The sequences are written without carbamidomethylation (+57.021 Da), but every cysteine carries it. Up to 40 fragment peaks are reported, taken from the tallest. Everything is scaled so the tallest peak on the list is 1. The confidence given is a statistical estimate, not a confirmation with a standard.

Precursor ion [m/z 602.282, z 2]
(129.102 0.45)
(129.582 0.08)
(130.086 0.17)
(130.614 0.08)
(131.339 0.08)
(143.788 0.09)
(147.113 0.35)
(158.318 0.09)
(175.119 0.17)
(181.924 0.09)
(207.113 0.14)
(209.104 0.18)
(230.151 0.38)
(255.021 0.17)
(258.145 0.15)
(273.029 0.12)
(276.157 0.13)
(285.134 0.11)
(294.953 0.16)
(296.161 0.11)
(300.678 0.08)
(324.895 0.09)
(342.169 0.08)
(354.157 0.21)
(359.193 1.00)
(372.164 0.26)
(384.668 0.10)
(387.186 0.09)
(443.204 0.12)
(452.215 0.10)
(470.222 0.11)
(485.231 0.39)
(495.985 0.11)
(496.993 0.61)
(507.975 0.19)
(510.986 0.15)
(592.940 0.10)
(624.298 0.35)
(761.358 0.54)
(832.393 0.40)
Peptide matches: {"SFHAHGYQEK": "99%"}
PTMs: none; Calculated monoisotopic mass: 1202.5469 Da; Intensity explained: 45%; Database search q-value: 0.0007; Protein: Beta-crystallin B2 (CRYBB2, P43320); Location: 131-140; Measured neutral mass: 1202.549 Da; Specificity: one end was not made by the enzyme; Residues the ladder does not order: S1-F2, G6-Q8
Fragment annotation:
147.11 → y1
276.16 → y2
624.30 → y5
761.36 → y6
832.39 → y7
485.23 → y8 2+
372.16 → b3
443.20 → b4
129.10 → y1-H2O
130.09 → y1-NH3
258.15 → y2-H2O
387.19 → y3-NH3
354.16 → b3-H2O
207.11 → a2

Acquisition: Material from Homo sapiens was analysed. Sample details: material: lens fiber cells; extract: urea-insoluble fraction; lens region: cortex. enzyme=trypsin. The spectra come from Q Exactive, and fragmentation was by HCD.